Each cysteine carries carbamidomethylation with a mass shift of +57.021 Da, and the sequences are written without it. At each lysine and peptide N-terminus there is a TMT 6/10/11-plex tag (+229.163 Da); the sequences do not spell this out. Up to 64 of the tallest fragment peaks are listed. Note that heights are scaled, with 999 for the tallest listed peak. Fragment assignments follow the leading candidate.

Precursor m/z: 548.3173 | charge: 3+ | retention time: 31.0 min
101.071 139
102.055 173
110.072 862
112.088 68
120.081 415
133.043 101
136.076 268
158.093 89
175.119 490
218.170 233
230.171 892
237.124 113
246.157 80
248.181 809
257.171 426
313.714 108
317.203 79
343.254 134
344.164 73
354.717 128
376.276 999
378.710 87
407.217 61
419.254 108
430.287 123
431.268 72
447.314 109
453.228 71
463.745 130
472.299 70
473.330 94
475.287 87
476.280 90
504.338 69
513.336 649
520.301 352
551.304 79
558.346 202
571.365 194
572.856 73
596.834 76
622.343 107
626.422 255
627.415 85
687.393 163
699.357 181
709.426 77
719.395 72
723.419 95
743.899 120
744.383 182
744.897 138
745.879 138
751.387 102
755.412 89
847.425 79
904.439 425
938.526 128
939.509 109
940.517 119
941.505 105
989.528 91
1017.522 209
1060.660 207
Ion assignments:
101.07,imm Q
102.06,imm E
110.07,imm H
133.04,imm C(cam)
230.17,whole tag
257.17,y2 2+
313.71,y3 2+
317.20,b1
376.28,y1
430.29,b2
513.34,y2
558.35,b3
626.42,y3
687.39,b4
847.43,b5
904.44,b6
989.53,a7
1017.52,b7
Leading candidate: SLQECGILHK
Confidence in the match: very high
Precursor error: +1.4 ppm
Intensity explained: 47%
Bond coverage: 9 of 9
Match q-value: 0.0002
Protein's organism: Rattus norvegicus
Order not fixed by the main ion series: none

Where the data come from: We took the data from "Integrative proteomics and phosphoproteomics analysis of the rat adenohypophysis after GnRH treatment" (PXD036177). Species sampled: Rattus norvegicus. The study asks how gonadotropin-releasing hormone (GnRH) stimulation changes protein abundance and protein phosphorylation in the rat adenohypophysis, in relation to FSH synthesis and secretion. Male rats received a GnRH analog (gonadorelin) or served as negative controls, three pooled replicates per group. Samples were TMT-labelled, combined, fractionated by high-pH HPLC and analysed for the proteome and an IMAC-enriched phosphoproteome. Recorded for this sample: material: adenohypophysis; multiplexed conditions: negative control and GnRH (gonadorelin) treated. Proteins were cut into peptides with trypsin. Precursors were fragmented using HCD; instrument: Q Exactive HF.